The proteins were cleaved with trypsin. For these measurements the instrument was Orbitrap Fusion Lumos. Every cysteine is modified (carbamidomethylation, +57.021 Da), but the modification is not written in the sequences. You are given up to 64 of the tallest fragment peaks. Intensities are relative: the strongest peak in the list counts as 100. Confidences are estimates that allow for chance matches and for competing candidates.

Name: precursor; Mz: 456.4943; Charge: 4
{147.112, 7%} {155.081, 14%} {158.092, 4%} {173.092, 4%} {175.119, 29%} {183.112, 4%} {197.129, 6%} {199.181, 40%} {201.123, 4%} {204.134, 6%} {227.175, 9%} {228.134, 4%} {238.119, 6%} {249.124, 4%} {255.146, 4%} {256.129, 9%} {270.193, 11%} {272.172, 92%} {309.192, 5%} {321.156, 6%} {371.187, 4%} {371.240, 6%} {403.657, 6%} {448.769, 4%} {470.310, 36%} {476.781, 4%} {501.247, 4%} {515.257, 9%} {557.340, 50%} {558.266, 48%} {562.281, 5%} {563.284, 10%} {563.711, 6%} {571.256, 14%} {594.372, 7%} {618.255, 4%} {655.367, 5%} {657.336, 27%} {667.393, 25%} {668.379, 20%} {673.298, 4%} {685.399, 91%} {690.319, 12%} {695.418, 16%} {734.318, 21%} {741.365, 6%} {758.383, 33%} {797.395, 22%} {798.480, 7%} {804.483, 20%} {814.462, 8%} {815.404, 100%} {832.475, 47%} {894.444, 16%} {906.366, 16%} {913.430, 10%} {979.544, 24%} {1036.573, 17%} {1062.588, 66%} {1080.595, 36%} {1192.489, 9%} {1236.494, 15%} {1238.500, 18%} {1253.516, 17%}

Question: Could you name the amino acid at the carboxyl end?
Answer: Arginine, written R.

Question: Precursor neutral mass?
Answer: From (m/z − 1.00728) × 4 we get 1821.948 Da.

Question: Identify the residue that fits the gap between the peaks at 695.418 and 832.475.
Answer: The match is histidine (H): gap 137.057, residue mass 137.059.

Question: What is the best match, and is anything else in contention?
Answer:
* RIPVQTHFTVEQDPR	99%

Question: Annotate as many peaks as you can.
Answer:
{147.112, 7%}[?] {155.081, 14%}[?] {158.092, 4%}[y1-NH3] {173.092, 4%}[?] {175.119, 29%}[y1] {183.112, 4%}[?] {197.129, 6%}[?] {199.181, 40%}[?] {201.123, 4%}[?] {204.134, 6%}[?] {227.175, 9%}[?] {228.134, 4%}[?] {238.119, 6%}[?] {249.124, 4%}[y4-H2O^2+] {255.146, 4%}[y2-NH3] {256.129, 9%}[?] {270.193, 11%}[b2] {272.172, 92%}[y2] {309.192, 5%}[?] {321.156, 6%}[?] {371.187, 4%}[?] {371.240, 6%}[?] {403.657, 6%}[?] {448.769, 4%}[?] {470.310, 36%}[?] {476.781, 4%}[?] {501.247, 4%}[?] {515.257, 9%}[y4] {557.340, 50%}[?] {558.266, 48%}[?] {562.281, 5%}[?] {563.284, 10%}[?] {563.711, 6%}[?] {571.256, 14%}[?] {594.372, 7%}[b5] {618.255, 4%}[?] {655.367, 5%}[?] {657.336, 27%}[?] {667.393, 25%}[?] {668.379, 20%}[?] {673.298, 4%}[?] {685.399, 91%}[?] {690.319, 12%}[?] {695.418, 16%}[b6] {734.318, 21%}[?] {741.365, 6%}[?] {758.383, 33%}[?] {797.395, 22%}[?] {798.480, 7%}[?] {804.483, 20%}[a7] {814.462, 8%}[b7-H2O] {815.404, 100%}[?] {832.475, 47%}[b7] {894.444, 16%}[?] {906.366, 16%}[?] {913.430, 10%}[?] {979.544, 24%}[b8] {1036.573, 17%}[?] {1062.588, 66%}[b9-H2O] {1080.595, 36%}[b9] {1192.489, 9%}[?] {1236.494, 15%}[?] {1238.500, 18%}[?] {1253.516, 17%}[?]

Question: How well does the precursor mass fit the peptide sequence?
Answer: Theoretical m/z = 456.4944, thus error = -0.3 ppm.

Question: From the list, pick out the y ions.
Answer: y1, y2 and y4.

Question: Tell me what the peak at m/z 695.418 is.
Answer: For m/z 695.418, the assignment is b6: the first 6 residues (RIPVQT), charge 1+.